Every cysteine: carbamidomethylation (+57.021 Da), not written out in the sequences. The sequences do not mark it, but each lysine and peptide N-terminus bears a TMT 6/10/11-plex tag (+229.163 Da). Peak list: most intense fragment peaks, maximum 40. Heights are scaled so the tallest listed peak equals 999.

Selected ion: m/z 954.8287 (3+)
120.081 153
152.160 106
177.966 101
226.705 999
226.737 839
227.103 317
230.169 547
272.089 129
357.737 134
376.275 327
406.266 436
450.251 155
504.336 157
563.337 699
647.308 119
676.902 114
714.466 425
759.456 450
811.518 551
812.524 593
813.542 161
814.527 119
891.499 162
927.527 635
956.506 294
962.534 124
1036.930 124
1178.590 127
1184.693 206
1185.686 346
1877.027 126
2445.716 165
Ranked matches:
1. GYLPVSDSEAEDSVPEFPPLQK [0.90]
Chemical formula: C124[13C]8H202N26[15N]2O42
Mass error: -3.4 ppm
Share of listed intensity explained: 43%
Precursor neutral mass: 2861.464 Da
Residues whose order the peaks leave open: G1-Y2, P4-V5, S6-V14, P15-F17, P19-L20
Annotated peaks:
120.081 153 Imm-F
152.160 106 ?
177.966 101 ?
226.705 999 ?
226.737 839 ?
227.103 317 ?
230.169 547 whole tag
272.089 129 ?
357.737 134 y4(2+)
376.275 327 y1
406.266 436 y5(2+)
450.251 155 b2
504.336 157 y2
563.337 699 b3
647.308 119 ?
676.902 114 ?
714.466 425 y4
759.456 450 b5
811.518 551 y5
812.524 593 ?
813.542 161 ?
814.527 119 ?
891.499 162 ?
927.527 635 ?
956.506 294 ?
962.534 124 ?
1036.930 124 ?
1178.590 127 ?
1184.693 206 y8
1185.686 346 ?
1877.027 126 ?
2445.716 165 ?

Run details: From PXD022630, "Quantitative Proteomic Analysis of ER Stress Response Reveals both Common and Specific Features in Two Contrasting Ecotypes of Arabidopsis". Material from Arabidopsis thaliana was analysed. Recorded for this sample: material: whole seedlings. Digestion: trypsin. Note that the data were acquired on Q Exactive with HCD fragmentation.